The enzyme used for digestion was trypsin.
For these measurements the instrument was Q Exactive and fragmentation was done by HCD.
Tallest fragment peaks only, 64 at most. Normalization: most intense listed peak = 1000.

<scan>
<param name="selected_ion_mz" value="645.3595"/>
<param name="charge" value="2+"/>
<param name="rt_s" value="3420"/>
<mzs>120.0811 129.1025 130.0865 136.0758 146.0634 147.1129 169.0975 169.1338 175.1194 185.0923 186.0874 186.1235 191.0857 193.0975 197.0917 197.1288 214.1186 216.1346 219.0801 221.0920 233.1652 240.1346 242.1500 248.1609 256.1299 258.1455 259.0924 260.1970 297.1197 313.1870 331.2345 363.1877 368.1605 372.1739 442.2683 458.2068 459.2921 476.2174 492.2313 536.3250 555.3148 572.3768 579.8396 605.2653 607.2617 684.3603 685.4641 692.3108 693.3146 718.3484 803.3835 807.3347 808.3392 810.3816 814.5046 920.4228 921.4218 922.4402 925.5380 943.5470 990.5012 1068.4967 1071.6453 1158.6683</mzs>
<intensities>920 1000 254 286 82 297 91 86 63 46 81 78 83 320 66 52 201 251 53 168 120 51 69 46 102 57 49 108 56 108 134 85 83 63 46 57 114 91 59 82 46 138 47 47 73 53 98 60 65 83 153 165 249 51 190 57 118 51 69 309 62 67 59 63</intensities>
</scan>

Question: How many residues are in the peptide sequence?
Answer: Peptide length = 11 residues.

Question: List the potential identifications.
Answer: MSKEEIIQAIK
Conf.: secure, 99%
Other contenders: nothing close

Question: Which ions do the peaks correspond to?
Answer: 129.1025 = y_1-H2O, 130.0865 = y_1-NH3, 147.1129 = y_1, 191.0857 = a_2, 219.0801 = b_2, 260.1970 = y_2, 313.1870 = internal IQA, 331.2345 = y_3, 372.1739 = internal EEI, 442.2683 = y_4-NH3, 458.2068 = b_4-H2O, 459.2921 = y_4, 476.2174 = b_4, 536.3250 = y_9²⁺, 572.3768 = y_5, 579.8396 = y_10²⁺, 605.2653 = b_5, 685.4641 = y_6, 718.3484 = b_6, 814.5046 = y_7, 925.5380 = y_8-H2O, 943.5470 = y_8, 1071.6453 = y_9, 1158.6683 = y_10

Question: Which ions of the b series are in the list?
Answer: b2, b4, b5 and b6.